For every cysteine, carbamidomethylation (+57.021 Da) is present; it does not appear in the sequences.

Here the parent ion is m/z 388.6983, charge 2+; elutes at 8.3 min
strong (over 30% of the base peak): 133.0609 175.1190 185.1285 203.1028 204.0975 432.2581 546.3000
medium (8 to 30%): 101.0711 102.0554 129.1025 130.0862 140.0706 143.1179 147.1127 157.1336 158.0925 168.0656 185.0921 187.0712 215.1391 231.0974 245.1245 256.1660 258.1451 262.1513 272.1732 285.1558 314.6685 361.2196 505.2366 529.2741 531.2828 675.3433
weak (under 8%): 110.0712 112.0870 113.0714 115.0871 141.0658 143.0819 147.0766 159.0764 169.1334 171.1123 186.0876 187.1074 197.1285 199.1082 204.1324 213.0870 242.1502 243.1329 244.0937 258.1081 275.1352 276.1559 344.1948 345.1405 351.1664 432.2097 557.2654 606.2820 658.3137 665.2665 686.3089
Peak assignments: y1 at 175.1190, y2 at 262.1513, y3 at 361.2196, y4 at 432.2581, y5 at 546.3000, y6 at 675.3433, b2 at 231.0974, b3 at 345.1405, y1-NH3 at 158.0925, y2-NH3 at 245.1245, y3-NH3 at 344.1948, y5-NH3 at 529.2741, y6-NH3 at 658.3137, b2-H2O at 213.0870, a2 at 203.1028, internal AV-CO at 143.1179, internal AV at 171.1123, internal NA at 186.0876, internal VS at 187.1074, internal EN at 244.0937, internal AVS at 258.1451, internal NAV at 285.1558, imm E at 102.0554, imm R-NH3 at 112.0870
Candidate: TENAVSR - firm, 99%
Modifications: none | Molecular formula: C30H53N11O13 | Theoretical neutral mass: 775.3824 Da | Backbone bonds with an ion: 6 of 6 | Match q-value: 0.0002

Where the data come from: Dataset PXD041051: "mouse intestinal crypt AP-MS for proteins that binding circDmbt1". Species: Mus musculus. Proteolysis: trypsin. Instrument used: Q Exactive. Fragmentation used: HCD.